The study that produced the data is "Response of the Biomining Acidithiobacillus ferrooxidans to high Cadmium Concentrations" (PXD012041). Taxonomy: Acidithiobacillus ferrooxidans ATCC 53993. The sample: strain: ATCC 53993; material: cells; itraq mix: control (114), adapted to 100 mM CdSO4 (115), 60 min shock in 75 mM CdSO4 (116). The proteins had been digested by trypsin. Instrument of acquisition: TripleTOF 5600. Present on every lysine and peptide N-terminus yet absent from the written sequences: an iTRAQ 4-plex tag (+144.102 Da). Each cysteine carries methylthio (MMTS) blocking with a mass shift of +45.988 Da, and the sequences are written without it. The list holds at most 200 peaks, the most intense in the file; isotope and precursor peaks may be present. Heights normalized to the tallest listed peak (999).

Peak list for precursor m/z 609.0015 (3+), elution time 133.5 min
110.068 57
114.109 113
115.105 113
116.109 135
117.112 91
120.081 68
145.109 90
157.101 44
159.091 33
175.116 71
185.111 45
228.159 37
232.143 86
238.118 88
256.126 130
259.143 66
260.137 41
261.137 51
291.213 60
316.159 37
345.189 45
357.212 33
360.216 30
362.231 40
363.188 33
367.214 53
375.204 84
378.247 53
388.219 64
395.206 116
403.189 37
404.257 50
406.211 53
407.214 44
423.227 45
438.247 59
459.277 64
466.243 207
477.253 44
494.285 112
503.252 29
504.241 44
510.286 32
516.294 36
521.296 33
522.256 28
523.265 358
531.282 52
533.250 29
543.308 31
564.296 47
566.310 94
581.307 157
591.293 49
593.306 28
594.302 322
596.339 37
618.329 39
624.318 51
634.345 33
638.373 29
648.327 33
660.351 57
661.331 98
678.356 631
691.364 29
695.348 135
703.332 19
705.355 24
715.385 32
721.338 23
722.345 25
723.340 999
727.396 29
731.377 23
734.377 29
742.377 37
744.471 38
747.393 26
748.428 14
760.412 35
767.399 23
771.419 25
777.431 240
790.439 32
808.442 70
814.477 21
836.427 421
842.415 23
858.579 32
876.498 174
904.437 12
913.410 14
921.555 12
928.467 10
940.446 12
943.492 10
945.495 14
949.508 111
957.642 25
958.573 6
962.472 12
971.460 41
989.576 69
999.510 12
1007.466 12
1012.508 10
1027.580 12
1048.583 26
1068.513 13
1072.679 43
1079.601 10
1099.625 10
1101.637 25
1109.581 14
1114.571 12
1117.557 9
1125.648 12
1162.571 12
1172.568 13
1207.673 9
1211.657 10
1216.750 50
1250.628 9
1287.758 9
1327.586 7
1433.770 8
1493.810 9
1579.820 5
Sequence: SYAGAELLVVPSAFTR - 0.99
Modified residues: only the fixed ones
Calculated mass: 1823.9903 Da
Error: -4.2 ppm
Backbone bonds with an ion: 13 of 15
From protein: Carbon-nitrogen hydrolase family protein (DN052_05530, A0A2W1K6Y1)
Precursor neutral mass: 1823.983 Da
Residues whose order the peaks leave open: S12-A13, F14-T15
Peaks accounted for: 114.109 = reporter ion | 115.105 = reporter ion | 116.109 = reporter ion | 117.112 = reporter ion | 120.081 = imm. F | 145.109 = cleaved tag | 175.116 = y1 | 232.143 = b1 | 259.143 = y2-NH3 | 367.214 = a2 | 395.206 = b2 | 406.211 = y3-NH3 | 423.227 = y3 | 438.247 = a3 | 466.243 = b3 | 477.253 = y4-NH3 | 523.265 = b4 | 566.310 = a5 | 581.307 = y5 | 594.302 = b5 | 660.351 = y6-H2O | 661.331 = y6-NH3 | 678.356 = y6 | 695.348 = a6 | 723.340 = b6 | 760.412 = y7-NH3 | 777.431 = y7 | 836.427 = b7 | 876.498 = y8 | 949.508 = b8 | 989.576 = y9 | 1048.583 = b9